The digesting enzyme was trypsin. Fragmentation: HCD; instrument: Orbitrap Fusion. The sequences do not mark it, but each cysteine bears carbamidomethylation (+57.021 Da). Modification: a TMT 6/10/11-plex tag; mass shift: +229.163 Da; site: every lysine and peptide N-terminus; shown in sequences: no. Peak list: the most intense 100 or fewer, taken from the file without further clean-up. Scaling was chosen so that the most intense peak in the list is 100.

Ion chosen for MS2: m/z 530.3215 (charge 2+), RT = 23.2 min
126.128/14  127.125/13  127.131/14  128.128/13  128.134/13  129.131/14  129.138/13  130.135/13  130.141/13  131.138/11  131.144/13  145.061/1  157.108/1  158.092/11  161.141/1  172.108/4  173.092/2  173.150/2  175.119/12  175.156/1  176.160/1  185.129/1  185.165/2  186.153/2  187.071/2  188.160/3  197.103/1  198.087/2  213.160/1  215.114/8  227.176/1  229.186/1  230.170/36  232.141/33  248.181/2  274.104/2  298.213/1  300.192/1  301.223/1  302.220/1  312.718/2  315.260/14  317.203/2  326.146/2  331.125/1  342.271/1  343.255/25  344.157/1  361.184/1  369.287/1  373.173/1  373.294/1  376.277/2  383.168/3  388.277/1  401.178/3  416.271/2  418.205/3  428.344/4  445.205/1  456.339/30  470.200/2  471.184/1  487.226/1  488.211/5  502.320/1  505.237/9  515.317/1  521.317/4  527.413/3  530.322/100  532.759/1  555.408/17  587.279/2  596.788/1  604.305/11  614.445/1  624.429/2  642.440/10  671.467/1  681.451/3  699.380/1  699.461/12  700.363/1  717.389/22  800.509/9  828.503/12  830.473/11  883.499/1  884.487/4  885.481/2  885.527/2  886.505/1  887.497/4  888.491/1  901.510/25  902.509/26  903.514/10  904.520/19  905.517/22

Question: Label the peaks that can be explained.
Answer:
175.119 y1 +R
232.141 y2 +G
361.184 y3 +E
418.205 y4 +G
505.237 y5 +S
604.305 y6 +V
717.389 y7 +L
343.255 b1 +L
456.339 b2 +L
555.408 b3 +V
642.440 b4 +S
699.461 b5 +G
828.503 b6 +E
885.527 b7 +G
157.108 y1-H2O
158.092 y1-NH3
215.114 y2-NH3
344.157 y3-NH3
401.178 y4-NH3
487.226 y5-H2O
488.211 y5-NH3
587.279 y6-NH3
699.380 y7-H2O
700.363 y7-NH3
624.429 b4-H2O
681.451 b5-H2O
315.260 a1
428.344 a2
527.413 a3
614.445 a4
671.467 a5
800.509 a6
521.317 precursor-H2O++
530.322 precursor++
145.061 internal SG
185.165 internal LV-CO
187.071 internal GE
213.160 internal LV
274.104 internal SGE
300.192 internal LVS
331.125 internal SGEG
373.173 internal VSGE
230.170 cleaved tag
126.128 tag reporter
127.125 tag reporter
127.131 tag reporter
128.128 tag reporter
128.134 tag reporter
129.131 tag reporter
129.138 tag reporter
130.135 tag reporter
130.141 tag reporter
131.138 tag reporter
131.144 tag reporter

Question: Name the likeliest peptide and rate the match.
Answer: LLVSGEGR (prob. 99%)

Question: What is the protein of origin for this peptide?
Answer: Alanine aminotransferase 1 (Gpt, P25409), residues 170 to 177.